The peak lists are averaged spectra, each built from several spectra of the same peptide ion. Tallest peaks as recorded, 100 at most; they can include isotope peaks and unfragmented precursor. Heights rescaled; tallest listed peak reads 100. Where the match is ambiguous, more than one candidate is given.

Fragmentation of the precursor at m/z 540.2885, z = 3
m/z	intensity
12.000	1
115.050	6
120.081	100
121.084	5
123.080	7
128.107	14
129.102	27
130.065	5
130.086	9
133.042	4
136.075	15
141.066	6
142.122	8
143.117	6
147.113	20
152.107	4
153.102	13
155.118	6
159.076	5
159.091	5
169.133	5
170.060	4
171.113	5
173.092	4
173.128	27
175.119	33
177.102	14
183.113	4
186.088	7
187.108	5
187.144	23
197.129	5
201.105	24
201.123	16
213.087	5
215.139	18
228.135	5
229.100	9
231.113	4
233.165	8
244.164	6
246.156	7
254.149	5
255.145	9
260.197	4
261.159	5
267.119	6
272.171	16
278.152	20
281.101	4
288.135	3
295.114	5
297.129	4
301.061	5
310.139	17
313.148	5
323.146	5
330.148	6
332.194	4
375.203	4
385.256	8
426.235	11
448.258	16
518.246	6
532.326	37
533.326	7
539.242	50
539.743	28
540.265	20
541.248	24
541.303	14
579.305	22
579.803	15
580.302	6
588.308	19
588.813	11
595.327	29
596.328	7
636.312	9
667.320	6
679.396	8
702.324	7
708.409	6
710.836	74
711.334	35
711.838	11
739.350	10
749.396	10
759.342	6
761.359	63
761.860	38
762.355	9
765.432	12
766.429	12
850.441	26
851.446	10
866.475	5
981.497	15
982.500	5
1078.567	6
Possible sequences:
  LTGATPPDTGIFGIMK: 0.99
Formula: C73H119N17O22S; Calculated monoisotopic mass: 1617.8436 Da; Intensity explained: 34%; Backbone bonds with an ion: 11 of 15
Fragment annotation: y1 at 147.113, y2 at 278.152, y4 at 448.258, y5 at 595.327, y6 at 708.409, y7 at 765.432, y8 at 866.475, y9 at 981.497, y10 at 1078.567, y11^2+ at 588.308, b2 at 215.139, y1-H2O at 129.102, y1-NH3 at 130.086, y11-H2O^2+ at 579.305, b2-H2O at 197.129, b3-H2O at 254.149, b5-H2O at 426.235, a2 at 187.144, a3 at 244.164, PPD internal at 310.139, GIFG internal at 375.203, imm F at 120.081, imm F 13C at 121.084, y11-H2O^2+ 13C at 579.803, y11-H2O^2+ 13C2 at 580.302, y11^2+ 13C at 588.813, y5 13C at 596.328, y7 13C at 766.429, y9 13C at 982.500

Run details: Organism of origin: Escherichia coli. The data were collected using HCD fragmentation.